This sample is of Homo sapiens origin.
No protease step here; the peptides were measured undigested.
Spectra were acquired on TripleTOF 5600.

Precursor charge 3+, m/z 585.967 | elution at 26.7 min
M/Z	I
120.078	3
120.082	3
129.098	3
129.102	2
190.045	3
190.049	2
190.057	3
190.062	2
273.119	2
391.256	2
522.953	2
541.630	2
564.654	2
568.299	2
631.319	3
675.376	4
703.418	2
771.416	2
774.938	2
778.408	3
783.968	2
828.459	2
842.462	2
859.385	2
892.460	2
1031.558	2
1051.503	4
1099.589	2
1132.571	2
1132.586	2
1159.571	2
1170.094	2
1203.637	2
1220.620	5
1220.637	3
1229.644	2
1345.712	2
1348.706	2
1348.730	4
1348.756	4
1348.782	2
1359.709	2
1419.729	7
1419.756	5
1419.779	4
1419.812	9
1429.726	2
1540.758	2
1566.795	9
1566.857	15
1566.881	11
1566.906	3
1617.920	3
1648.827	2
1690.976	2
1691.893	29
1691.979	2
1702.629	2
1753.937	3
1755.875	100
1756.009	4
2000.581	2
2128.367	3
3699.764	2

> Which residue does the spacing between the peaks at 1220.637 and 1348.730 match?
The spacing comes out at 128.093. That corresponds to lysine (K), residue mass 128.095.

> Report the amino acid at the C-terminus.
Aspartate, written D.

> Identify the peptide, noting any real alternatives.
[Acetyl]-M[Oxidation]FAKATRNFLREVD
Est. probability: 0.99

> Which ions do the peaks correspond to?
mz,ion
120.08,imm F
190.06,b1
273.12,b2-CH4SO
522.95,y13+++
774.94,y13-H2O++
778.41,y6
892.46,y7
1031.56,y8-NH3
1132.57,y9-NH3
1203.64,y10-NH3
1220.62,b10-H2O
1220.64,y10
1348.73,y11
1419.78,y12
1566.86,y13
1755.88,precursor